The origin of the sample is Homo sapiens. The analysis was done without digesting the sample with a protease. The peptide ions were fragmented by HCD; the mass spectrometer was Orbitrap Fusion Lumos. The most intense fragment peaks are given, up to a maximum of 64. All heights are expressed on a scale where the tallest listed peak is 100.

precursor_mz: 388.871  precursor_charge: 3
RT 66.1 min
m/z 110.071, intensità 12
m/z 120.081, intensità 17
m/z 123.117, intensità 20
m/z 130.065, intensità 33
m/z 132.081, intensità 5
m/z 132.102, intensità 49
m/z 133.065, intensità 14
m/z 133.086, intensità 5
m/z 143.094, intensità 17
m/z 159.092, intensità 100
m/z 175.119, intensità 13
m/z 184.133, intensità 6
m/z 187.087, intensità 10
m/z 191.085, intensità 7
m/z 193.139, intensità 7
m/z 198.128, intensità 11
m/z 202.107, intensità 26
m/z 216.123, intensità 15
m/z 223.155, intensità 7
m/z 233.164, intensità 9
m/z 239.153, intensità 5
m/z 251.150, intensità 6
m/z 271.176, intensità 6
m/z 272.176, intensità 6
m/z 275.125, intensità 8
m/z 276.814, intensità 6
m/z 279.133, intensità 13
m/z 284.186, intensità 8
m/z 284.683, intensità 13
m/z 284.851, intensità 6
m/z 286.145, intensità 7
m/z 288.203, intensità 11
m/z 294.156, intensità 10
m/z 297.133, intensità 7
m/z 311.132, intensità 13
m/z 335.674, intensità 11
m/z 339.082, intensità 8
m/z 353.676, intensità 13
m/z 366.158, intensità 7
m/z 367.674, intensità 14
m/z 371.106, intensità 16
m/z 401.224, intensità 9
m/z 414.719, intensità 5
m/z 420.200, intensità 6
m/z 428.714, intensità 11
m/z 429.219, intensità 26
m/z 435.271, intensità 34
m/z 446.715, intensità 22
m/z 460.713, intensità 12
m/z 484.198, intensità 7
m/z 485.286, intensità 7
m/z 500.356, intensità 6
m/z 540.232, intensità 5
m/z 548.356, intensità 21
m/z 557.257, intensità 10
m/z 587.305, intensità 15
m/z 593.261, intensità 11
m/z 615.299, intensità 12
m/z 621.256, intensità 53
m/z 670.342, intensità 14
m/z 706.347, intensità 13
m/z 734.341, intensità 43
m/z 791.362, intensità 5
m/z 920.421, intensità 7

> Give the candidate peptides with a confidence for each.
M(ox)AQHHLWIL, probability 0.98

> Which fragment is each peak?
imm H at 110.071 | y1 at 132.102 | imm W at 159.092 | a2 at 191.085 | b5++ at 311.132 | b6++ at 367.674 | b4-CH4SO at 420.200 | b7++ at 460.713 | b4 at 484.198 | b5-CH4SO at 557.257 | a5 at 593.261 | b5 at 621.256 | b6-CH4SO at 670.342 | a6 at 706.347 | b6 at 734.341 | b7 at 920.421

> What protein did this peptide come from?
SLAM family member 5 (CD84, Q9UIB8), residues 1 to 9.